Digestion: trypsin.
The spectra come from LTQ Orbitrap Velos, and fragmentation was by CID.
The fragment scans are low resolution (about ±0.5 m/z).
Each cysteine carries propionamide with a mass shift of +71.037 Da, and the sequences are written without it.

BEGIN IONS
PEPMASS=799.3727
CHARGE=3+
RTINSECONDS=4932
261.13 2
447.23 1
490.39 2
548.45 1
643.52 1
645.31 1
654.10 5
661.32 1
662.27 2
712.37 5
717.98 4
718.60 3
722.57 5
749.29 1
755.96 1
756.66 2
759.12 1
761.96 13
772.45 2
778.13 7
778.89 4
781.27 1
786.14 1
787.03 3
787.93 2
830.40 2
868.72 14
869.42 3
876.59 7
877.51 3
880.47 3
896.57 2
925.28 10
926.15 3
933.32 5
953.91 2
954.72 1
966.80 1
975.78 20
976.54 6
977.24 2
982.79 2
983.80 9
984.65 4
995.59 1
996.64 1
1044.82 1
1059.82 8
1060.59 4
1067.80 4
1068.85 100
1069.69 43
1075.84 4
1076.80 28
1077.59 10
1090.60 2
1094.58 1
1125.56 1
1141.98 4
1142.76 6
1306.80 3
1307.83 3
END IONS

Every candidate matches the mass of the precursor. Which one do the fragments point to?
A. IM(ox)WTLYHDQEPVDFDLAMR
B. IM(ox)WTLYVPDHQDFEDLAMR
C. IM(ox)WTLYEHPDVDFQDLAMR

Answer: C (IM(ox)WTLYEHPDVDFQDLAMR).

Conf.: very strong
Fragment annotation: 1068.85 [y(17)^2+] | 975.78 [y(16)^2+] | 868.72 [y(14)^2+] | 761.96 [y(18)^3+] | 925.28 [y(15)^2+] | 1059.82 [y(17)-H2O^2+ or y(17)-NH3^2+] | 722.57 [y(12)^2+] | 654.10 [y(11)^2+] | 1141.98 [y(18)^2+] | 787.03 [y(13)^2+] | 1306.80 [y(11)] | 1307.83 [y(11) M+1] | 880.47 [y(7)] | 261.13 [b(2)]